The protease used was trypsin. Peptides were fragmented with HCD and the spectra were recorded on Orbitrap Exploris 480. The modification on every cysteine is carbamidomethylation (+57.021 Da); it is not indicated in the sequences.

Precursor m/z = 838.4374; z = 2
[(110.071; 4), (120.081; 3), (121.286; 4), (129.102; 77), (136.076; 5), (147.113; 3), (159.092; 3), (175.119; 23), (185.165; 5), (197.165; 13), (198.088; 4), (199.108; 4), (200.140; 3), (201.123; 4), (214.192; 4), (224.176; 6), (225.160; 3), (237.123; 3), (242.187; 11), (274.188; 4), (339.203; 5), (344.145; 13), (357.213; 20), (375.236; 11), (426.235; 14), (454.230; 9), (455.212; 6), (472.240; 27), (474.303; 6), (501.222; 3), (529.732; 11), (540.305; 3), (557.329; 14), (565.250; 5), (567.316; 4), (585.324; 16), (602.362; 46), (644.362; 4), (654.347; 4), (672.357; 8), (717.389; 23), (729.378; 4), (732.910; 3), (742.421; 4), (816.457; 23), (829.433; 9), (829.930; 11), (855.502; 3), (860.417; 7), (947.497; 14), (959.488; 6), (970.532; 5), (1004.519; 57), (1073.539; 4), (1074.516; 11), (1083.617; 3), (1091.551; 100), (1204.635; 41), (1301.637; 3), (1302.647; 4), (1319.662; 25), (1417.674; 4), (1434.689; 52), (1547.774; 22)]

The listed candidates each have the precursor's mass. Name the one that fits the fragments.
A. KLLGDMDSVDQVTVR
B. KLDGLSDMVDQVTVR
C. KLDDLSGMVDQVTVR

C, peptide KLDDLSGMVDQVTVR. b and y ions matched: 14 for A, 18 for B and 24 for C.

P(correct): 99%
Fragment ions:
175.119 y1
274.188 y2
375.236 y3
474.303 y4
602.362 y5
717.389 y6
816.457 y7
947.497 y8
1004.519 y9
1091.551 y10
1204.635 y11
1319.662 y12
1434.689 y13
1547.774 y14
242.187 b2
357.213 b3
472.240 b4
585.324 b5
672.357 b6
729.378 b7
860.417 b8
959.488 b9
1074.516 b10
1301.637 b12
1073.539 y10-H2O
1302.647 y12-NH3
1417.674 y13-NH3
224.176 b2-H2O
225.160 b2-NH3
339.203 b3-H2O
454.230 b4-H2O
455.212 b4-NH3
567.316 b5-H2O
654.347 b6-H2O
214.192 a2
557.329 a5
644.362 a6
829.433 prec-H2O²⁺
829.930 prec-NH3²⁺
201.123 LS internal
344.145 LDD internal